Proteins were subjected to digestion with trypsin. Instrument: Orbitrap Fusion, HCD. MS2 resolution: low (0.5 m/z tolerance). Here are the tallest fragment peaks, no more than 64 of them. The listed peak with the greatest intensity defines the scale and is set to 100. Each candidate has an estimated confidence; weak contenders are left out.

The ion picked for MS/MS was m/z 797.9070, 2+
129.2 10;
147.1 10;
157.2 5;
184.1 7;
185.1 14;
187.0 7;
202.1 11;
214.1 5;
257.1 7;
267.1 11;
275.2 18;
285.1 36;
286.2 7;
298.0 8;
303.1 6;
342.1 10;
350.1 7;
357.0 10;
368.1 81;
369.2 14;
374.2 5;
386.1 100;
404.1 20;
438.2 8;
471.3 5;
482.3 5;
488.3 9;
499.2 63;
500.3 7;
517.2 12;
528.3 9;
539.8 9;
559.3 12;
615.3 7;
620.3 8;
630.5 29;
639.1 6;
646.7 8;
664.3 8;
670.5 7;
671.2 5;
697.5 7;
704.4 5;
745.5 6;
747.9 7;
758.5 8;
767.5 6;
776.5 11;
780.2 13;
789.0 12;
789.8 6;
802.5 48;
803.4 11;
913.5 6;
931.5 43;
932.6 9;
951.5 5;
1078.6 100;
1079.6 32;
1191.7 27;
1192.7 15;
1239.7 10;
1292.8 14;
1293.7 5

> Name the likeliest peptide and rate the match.
[Carbamyl]-GTTTLFEGDAANVKK - very likely

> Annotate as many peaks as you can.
{"129.2": "y1-H2O", "147.1": "y1", "184.1": "b2-H2O", "185.1": "b2-NH3", "202.1": "b2", "257.1": "y2-H2O", "275.2": "y2", "285.1": "b3-H2O", "303.1": "b3", "374.2": "y3", "386.1": "b4-H2O", "404.1": "b4", "471.3": "y4-NH3", "488.3": "y4", "499.2": "b5-H2O", "517.2": "b5", "539.8": "y10(2+)", "559.3": "y5", "630.5": "y6", "664.3": "b6", "697.5": "y13(2+)", "745.5": "y7", "747.9": "y14(2+)", "789.0": "parent-H2O(2+)", "802.5": "y8", "803.4": "y8+i", "913.5": "y9-H2O", "931.5": "y9", "932.6": "y9+i", "1078.6": "y10", "1079.6": "y10+i", "1191.7": "y11", "1192.7": "y11+i", "1292.8": "y12", "1293.7": "y12+i"}

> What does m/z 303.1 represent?
m/z 303.1 is assigned as b3, that is, the first 3 residues (GTT), charge 1+.

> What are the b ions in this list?
b2, b3, b4, b5 and b6.

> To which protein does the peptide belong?
Large ribosomal subunit protein bL35 (rpmI, A9W370), residues 46 to 60.